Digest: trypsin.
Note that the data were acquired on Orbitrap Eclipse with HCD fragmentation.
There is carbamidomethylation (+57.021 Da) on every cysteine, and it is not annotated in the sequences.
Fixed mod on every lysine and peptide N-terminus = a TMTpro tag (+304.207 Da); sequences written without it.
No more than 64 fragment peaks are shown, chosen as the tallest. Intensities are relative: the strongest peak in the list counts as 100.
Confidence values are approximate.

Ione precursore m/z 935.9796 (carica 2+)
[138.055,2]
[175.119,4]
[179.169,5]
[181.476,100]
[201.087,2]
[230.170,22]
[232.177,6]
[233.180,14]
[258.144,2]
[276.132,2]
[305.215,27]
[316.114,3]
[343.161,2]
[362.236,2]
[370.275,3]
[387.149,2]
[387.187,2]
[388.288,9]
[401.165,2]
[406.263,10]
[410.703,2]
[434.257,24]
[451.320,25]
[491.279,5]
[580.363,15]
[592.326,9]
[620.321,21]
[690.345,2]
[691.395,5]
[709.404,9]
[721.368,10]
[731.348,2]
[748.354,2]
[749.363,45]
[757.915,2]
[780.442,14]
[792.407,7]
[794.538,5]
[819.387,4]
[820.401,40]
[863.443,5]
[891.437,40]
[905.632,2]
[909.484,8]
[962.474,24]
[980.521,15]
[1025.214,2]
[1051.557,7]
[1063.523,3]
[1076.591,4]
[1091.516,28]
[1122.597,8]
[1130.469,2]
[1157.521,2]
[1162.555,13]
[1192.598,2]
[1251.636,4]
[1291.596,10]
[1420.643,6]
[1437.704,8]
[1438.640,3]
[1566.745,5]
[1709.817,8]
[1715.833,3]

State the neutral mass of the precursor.
In daltons, 1869.945, from (m/z − 1.00728) × 2.

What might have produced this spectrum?
EGEEAAAEAEEK
Probability: 99%
Alternatives: none

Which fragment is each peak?
  201.09 internal EA
  305.22 intact tag
  316.11 internal GEE
  343.16 internal EAAA
  387.15 internal GEEA
  401.17 internal EEAA
  406.26 a1+
  434.26 b1+
  451.32 y1+
  491.28 b2+
  580.36 y2+
  592.33 a3+
  620.32 b3+
  691.40 y3-H2O+
  709.40 y3+
  721.37 a4+
  731.35 b4-H2O+
  749.36 b4+
  780.44 y4+
  792.41 a5+
  820.40 b5+
  863.44 a6+
  891.44 b6+
  909.48 y5+
  962.47 b7+
  980.52 y6+
  1051.56 y7+
  1063.52 a8+
  1091.52 b8+
  1122.60 y8+
  1162.56 b9+
  1251.64 y9+
  1291.60 b10+
  1420.64 b11+
  1437.70 y11+

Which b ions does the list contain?
b1, b2, b3, b4, b5, b6, b7, b8, b9, b10 and b11.

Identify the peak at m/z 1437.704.
m/z 1437.704 = y11+; the last 11 residues (GEEAAAEAEEK), charge 1+.